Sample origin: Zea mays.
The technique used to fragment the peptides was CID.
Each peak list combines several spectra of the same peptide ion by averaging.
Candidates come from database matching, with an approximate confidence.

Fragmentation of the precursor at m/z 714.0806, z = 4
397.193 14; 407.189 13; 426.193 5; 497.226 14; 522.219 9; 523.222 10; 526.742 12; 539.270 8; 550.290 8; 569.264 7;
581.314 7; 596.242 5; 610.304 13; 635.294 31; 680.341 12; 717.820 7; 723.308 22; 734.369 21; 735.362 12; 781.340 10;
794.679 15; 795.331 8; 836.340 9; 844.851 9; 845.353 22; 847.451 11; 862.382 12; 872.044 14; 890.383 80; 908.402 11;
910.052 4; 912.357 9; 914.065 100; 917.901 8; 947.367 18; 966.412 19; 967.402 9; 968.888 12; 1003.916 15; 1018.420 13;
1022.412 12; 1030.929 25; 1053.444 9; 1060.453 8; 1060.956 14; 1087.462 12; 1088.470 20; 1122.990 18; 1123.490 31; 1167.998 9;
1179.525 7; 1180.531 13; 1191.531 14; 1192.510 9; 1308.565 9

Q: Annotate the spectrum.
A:
- 407.189: y3
- 522.219: y4
- 635.294: y5
- 734.369: y6
- 847.451: y7
- 1179.525: y10
- 1308.565: y11
- 723.308: y12²⁺
- 844.851: y14²⁺
- 966.412: y16²⁺
- 1030.929: y17²⁺
- 1087.462: y18²⁺
- 1122.990: y19²⁺
- 1191.531: y20²⁺
- 794.679: y20³⁺
- 890.383: y23³⁺
- 914.065: y24³⁺
- 680.341: b7
- 917.901: b16²⁺
- 1003.916: b18²⁺
- 1060.453: b19²⁺
- 836.340: y14-NH3²⁺
- 1022.412: y17-NH3²⁺
- 735.362: y6 13C
- 1060.956: b19²⁺ 13C
- 1123.490: y19²⁺ 13C

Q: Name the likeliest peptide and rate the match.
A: IAGMVHALEGWNEHEC(+57.02)GDIVLDMEK (99%)

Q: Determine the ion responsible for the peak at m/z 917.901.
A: m/z 917.901 = b16²⁺; the first 16 residues (IAGMVHALEGWNEHEC), charge 2+.